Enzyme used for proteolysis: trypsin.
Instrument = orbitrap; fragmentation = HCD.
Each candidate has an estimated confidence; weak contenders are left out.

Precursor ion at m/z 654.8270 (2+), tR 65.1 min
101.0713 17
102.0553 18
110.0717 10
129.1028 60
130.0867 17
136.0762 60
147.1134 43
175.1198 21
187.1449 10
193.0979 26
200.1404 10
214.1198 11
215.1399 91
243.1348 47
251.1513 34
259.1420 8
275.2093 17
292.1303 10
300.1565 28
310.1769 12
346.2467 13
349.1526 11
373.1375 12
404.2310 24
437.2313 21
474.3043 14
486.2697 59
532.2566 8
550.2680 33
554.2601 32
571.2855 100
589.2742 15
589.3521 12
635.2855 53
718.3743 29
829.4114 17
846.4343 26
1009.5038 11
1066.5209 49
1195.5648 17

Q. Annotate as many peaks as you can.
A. 147.1134 y1 +K, 275.2093 y2 +K, 346.2467 y3 +A, 474.3043 y4 +Q, 718.3743 y6 +ED, 846.4343 y7 +Q, 1009.5038 y8 +Y, 1066.5209 y9 +G, 1195.5648 y10 +E, 243.1348 b2 +LE, 300.1565 b3 +G, 129.1028 y1-H2O, 130.0867 y1-NH3, 829.4114 y7-NH3, 589.2742 y10-H2O++, 215.1399 a2, 200.1404 int(AK), 292.1303 int(YQ), 349.1526 int(GYQ), 373.1375 int(QED), 101.0713 imm. Q, 102.0553 imm. E, 136.0762 imm. Y

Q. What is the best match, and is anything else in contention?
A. LEGYQEDQAKK (0.99)

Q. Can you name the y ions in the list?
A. y1, y2, y3, y4, y6, y7, y8, y9 and y10.